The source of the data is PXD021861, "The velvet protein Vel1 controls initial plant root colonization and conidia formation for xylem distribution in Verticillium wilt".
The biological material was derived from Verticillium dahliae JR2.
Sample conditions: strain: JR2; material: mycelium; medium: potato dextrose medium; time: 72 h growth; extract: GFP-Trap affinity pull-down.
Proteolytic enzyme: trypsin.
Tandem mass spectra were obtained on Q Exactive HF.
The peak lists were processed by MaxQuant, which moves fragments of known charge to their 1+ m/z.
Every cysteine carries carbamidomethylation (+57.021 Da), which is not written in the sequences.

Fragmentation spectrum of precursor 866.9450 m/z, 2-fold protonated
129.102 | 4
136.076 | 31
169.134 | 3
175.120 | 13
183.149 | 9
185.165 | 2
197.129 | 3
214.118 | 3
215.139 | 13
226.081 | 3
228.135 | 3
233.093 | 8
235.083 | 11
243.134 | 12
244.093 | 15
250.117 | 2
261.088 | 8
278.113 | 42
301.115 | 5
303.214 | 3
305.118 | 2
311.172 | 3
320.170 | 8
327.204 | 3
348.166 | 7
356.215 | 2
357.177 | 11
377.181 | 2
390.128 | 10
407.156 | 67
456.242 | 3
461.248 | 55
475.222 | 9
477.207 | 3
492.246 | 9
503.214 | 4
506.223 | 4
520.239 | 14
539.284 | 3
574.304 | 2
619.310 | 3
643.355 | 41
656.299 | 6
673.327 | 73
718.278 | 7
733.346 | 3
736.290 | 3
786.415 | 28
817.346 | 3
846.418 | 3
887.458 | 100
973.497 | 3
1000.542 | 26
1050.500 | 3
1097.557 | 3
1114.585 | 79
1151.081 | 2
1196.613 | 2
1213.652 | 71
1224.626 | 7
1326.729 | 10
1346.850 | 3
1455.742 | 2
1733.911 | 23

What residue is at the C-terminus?
That is arginine (R).

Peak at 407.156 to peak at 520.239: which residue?
Here the gap is 113.083, a match for leucine or isoleucine (L/I) with its residue mass of 113.084.

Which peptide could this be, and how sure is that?
1. YNEIVNITLPDGTQR | very high, 99%

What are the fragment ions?
y1: 175.120
y4: 461.248
y6: 673.327
y7: 786.415
y8: 887.458
y9: 1000.542
y10: 1114.585
y11: 1213.652
y12: 1326.729
b2: 278.113
b3: 407.156
b4: 520.239
b5: 619.310
b6: 733.346
y6-NH3: 656.299
y10-NH3: 1097.557
b2-NH3: 261.088
b3-NH3: 390.128
b4-NH3: 503.214
a2: 250.117
a4: 492.246
int IT-H2O: 197.129
int VN: 214.118
int IT: 215.139
int NE-H2O: 226.081
int NI: 228.135
int EI: 243.134
int NE: 244.093
int IVN: 327.204
int NEI: 357.177
int NEIV: 456.242
immonium Y: 136.076

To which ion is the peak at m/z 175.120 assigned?
The peak at m/z 175.120 is assigned to y1, which represents the last residue (R), charge 1+.